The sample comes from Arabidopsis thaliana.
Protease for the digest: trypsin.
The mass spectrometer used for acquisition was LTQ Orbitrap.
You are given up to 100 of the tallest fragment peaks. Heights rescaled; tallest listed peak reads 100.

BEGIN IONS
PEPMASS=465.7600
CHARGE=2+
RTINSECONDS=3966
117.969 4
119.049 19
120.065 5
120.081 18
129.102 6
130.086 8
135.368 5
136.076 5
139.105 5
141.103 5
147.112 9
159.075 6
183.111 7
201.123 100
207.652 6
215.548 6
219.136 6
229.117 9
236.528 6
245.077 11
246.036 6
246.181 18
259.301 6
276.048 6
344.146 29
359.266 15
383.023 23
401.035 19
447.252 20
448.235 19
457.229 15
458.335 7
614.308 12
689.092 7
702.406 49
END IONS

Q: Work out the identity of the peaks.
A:
147.112,y1
246.181,y2
359.266,y3
458.335,y4
702.406,y6
229.117,b2
344.146,b3
129.102,y1-H2O
130.086,y1-NH3
201.123,a2
245.077,int(DE)
457.229,int(LDEV)

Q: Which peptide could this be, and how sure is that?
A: DLDEVLVK - almost certain, 99%

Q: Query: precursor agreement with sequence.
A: The error is -1.6 ppm, given a calculated m/z of 465.7608.

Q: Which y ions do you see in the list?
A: y1, y2, y3, y4 and y6.

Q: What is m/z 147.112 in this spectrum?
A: At m/z 147.112 the ion is y1, which denotes the last residue (K), charge 1+.